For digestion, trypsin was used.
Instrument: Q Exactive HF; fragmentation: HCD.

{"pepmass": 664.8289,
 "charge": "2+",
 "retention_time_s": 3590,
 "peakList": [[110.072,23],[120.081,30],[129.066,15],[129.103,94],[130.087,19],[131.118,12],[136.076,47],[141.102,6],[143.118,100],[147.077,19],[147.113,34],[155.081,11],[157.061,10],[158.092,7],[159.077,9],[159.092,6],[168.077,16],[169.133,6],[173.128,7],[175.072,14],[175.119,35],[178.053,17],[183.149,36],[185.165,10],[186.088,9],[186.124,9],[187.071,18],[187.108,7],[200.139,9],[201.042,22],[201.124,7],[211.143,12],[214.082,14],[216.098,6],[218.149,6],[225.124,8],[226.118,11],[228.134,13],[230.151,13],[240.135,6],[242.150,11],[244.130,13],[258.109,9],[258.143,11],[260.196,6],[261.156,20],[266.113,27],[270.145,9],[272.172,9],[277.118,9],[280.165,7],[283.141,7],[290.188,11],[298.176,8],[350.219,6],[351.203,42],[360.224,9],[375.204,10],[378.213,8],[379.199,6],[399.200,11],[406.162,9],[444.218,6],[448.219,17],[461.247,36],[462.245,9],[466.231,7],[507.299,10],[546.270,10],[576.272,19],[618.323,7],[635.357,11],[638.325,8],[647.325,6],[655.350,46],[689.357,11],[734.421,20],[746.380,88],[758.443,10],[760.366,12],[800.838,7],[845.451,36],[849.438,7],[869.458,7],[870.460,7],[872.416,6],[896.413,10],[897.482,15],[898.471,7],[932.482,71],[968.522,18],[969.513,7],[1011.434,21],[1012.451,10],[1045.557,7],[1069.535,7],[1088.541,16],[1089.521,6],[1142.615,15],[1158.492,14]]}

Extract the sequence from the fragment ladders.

For the precursor at m/z 664.8289 in charge state 2+, the neutral mass is 1327.643 Da.

With water plus a proton (19.018) as the starting point, the y ladder from the C-terminus reads:
y1 147.113: +128.095 = K
y2 261.156: +114.043 = N
y3 360.224: +99.068 = V
y4 507.299: +147.075 = F
y5 635.357: +128.058 = Q
y6 734.421: +99.064 = V
y7 897.482: +163.061 = Y
y8 968.522: +71.040 = A
MH+ minus the last y ion: 360.13 = a stretch that the mass alone does not identify

What the steps support is (360.13 Da)AYVQFVNK; they leave the rest open.

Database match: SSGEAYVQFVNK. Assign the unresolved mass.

- SSGE: calculated 360.128, observed 360.13
Its calculated mass is 1327.641 Da, and the precursor gives 1327.643.

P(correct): 99%
Identified fragments: 120.081 imm. F, 129.103 y1-H2O, 130.087 y1-NH3, 136.076 imm. Y, 147.077 a2, 147.113 y1, 157.061 b2-H2O, 175.072 b2, 214.082 b3-H2O, 244.130 y2-NH3, 261.156 y2, 360.224 y3, 507.299 y4, 618.323 y5-NH3, 635.357 y5, 734.421 y6, 897.482 y7, 968.522 y8
Probable co-eluting peptide: QGPISVGIDASQR [z=2] - 175.119 y1, 186.088 b2, 283.141 b3, 461.247 y4, 576.272 y5, 689.357 y6, 746.380 y7, 845.451 y8, 932.482 y9, 1142.615 y11